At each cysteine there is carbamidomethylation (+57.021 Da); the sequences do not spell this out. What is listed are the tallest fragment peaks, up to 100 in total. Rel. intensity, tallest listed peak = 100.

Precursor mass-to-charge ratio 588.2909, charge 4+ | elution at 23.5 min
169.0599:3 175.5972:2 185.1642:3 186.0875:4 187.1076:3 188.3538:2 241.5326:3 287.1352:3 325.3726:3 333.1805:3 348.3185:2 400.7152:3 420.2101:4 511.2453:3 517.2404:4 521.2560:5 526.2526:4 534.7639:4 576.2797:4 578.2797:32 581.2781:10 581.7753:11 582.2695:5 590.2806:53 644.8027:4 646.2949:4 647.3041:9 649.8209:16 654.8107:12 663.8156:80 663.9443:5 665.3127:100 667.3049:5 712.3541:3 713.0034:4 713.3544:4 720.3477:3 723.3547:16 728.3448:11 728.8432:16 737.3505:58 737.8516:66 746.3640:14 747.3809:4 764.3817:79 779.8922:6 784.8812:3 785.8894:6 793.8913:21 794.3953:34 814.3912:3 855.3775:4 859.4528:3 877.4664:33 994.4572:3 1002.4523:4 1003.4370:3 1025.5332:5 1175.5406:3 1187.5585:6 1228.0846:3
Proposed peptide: ANTGKPHSNGSQFFIVSGTSGEK
Confidence: 99%
Molecular formula: C101H156N30O35 | Calculated monoisotopic mass: 2349.1349 Da | Mass error: -0.2 ppm | Bonds covered: 12 of 22 | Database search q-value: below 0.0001 | Protein: Peptidyl-prolyl cis-trans isomerase (cypB, A0A0D8FTG1) | Location: 192-214 | Protein's organism: Ferrimicrobium acidiphilum | Termini: one end was not made by the enzyme | Order taken from the database: A1-N2, G4-S11, G21-K23
Peaks accounted for:
m/z 333.1805: y3
m/z 420.2101: y4
m/z 521.2560: y5
m/z 578.2797: y6
m/z 665.3127: y7
m/z 764.3817: y8
m/z 877.4664: y9
m/z 186.0875: b2
m/z 287.1352: b3
m/z 526.2526: b11(2+)
m/z 590.2806: b12(2+)
m/z 663.8156: b13(2+)
m/z 737.3505: b14(2+)
m/z 793.8913: b15(2+)
m/z 647.3041: y7-H2O
m/z 746.3640: y8-H2O
m/z 859.4528: y9-H2O
m/z 713.3544: y14-H2O(2+)
m/z 814.3912: y16-NH3(2+)
m/z 169.0599: b2-NH3
m/z 517.2404: b11-H2O(2+)
m/z 581.2781: b12-H2O(2+)
m/z 654.8107: b13-H2O(2+)
m/z 728.3448: b14-H2O(2+)
m/z 728.8432: b14-NH3(2+)
m/z 784.8812: b15-H2O(2+)
m/z 187.1076: internal-VS
m/z 581.7753: b12-H2O(2+) iso1
m/z 737.8516: b14(2+) iso1
m/z 794.3953: b15(2+) iso1

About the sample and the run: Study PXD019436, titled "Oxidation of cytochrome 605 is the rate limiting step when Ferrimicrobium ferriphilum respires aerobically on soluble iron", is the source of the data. This sample is of Ferrimicrobium acidiphilum DSM 19497 origin. Experimental condition: strain: DSM 19497; material: cells. Proteolytic enzyme: trypsin. Acquisition: HCD on Orbitrap Fusion.